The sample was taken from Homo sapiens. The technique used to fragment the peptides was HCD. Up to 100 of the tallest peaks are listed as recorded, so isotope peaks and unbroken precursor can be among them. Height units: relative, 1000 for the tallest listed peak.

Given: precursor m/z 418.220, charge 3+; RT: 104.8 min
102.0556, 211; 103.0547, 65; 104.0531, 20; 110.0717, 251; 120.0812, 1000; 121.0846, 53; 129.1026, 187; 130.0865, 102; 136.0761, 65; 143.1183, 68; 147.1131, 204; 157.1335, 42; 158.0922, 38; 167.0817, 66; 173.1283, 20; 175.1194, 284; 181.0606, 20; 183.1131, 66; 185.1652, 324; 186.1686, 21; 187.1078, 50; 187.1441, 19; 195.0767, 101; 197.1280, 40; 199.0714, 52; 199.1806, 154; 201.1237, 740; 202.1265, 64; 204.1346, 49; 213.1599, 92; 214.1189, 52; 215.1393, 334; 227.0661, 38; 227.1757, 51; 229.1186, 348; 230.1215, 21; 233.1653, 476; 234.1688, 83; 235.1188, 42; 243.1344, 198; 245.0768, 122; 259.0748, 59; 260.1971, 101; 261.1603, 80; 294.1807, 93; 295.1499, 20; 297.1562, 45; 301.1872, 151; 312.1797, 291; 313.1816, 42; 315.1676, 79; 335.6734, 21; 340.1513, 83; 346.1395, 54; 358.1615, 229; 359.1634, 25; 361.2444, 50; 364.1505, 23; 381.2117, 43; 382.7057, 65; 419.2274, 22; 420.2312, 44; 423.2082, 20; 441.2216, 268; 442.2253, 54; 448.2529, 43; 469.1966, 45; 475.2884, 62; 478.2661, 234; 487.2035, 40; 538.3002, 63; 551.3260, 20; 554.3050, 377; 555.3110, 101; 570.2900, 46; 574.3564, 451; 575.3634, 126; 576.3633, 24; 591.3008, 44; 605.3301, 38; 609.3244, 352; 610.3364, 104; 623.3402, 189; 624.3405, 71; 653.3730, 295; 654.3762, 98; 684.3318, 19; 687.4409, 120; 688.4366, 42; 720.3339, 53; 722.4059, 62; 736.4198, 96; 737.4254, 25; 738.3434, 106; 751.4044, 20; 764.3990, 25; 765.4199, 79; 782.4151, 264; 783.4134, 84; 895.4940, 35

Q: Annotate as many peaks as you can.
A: y4 at 554.3050 | a2 at 215.1393 | y5 at 653.3730 | y2 at 312.1797 | y1 at 175.1194 | y3 at 441.2216 | y6 at 782.4151 | H immonium at 110.0717 | b3 at 358.1615 | E immonium at 102.0556 | b2 at 243.1344 | y4 13C at 555.3110 | y5 13C at 654.3762 | y6 13C at 783.4134 | b3-H2O at 340.1513 | y6-H2O++ at 382.7057 | y3 13C at 442.2253 | y9++ at 570.2900 | y7++ at 448.2529 | y2 13C at 313.1816 | int EDLE at 487.2035 | y1-NH3 at 158.0922 | y7 at 895.4940 | y6-H2O at 764.3990 | b3 13C at 359.1634 | y2-NH3 at 295.1499 | y3-H2O at 423.2082

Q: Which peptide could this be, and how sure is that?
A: {"LEDLEVIQ(deam)HR": "90%"}